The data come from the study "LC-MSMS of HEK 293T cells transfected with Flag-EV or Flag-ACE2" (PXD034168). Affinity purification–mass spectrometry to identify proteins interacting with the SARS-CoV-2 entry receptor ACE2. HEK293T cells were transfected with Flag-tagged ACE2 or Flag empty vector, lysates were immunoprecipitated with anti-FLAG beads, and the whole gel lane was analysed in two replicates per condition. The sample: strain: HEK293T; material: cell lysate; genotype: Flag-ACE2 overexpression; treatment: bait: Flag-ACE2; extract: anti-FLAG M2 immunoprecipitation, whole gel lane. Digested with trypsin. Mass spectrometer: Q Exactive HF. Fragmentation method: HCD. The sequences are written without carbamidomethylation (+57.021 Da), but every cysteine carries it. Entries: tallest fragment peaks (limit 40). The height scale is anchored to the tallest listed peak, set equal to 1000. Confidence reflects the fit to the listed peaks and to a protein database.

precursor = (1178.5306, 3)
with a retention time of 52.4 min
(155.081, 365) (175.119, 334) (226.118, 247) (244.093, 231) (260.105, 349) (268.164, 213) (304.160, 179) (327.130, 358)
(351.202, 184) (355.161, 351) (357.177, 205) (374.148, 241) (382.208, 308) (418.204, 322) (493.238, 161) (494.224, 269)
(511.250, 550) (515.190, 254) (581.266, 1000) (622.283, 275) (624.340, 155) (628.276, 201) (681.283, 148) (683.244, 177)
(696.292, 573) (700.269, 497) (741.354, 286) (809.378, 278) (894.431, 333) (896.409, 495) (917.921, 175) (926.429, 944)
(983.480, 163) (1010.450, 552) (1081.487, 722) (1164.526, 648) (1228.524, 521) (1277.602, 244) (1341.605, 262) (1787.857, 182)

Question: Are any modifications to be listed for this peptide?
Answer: Yes, record oxidation on M21.

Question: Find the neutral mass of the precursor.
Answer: Multiplying (m/z − 1.00728) by 3 gives a neutral mass of 3532.570 Da.

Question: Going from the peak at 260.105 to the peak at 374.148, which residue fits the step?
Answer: Peak-to-peak difference 114.043; matches asparagine (N), residue mass 114.043.

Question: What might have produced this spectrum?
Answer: VCNPDNPQECLLLEPGLNEIM(+15.99)ANSLDYNER
Assignment confidence: 90%

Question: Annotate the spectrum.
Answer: {"155.081": "internal PG", "175.119": "y(1)", "226.118": "internal PQ", "244.093": "internal NE", "260.105": "b(2)", "268.164": "internal PGL", "304.160": "y(2)", "327.130": "internal NPD", "355.161": "internal PQE", "357.177": "internal LNE", "374.148": "b(3)", "382.208": "internal PGLN", "418.204": "y(3)", "511.250": "internal PGLNE", "515.190": "internal PQEC", "581.266": "y(4)", "628.276": "internal PQECL", "681.283": "internal PDNPQE", "683.244": "b(6)-NH3", "696.292": "y(5)", "700.269": "b(6)", "741.354": "internal PQECLL", "809.378": "y(6)", "894.431": "y(16)-CH4SO++", "896.409": "y(7)", "917.921": "y(16)-NH3++", "926.429": "y(16)++", "1010.450": "y(8)", "1081.487": "y(9)", "1164.526": "y(10)-CH4SO", "1228.524": "y(10)", "1277.602": "y(11)-CH4SO", "1341.605": "y(11)", "1787.857": "y(16)-CH4SO"}

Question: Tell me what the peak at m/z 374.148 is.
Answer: Ion: b(3). m/z: 374.148. Corresponds to the first 3 residues (VCN), charge 1+.

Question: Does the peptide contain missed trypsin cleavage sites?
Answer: The peptide contains none.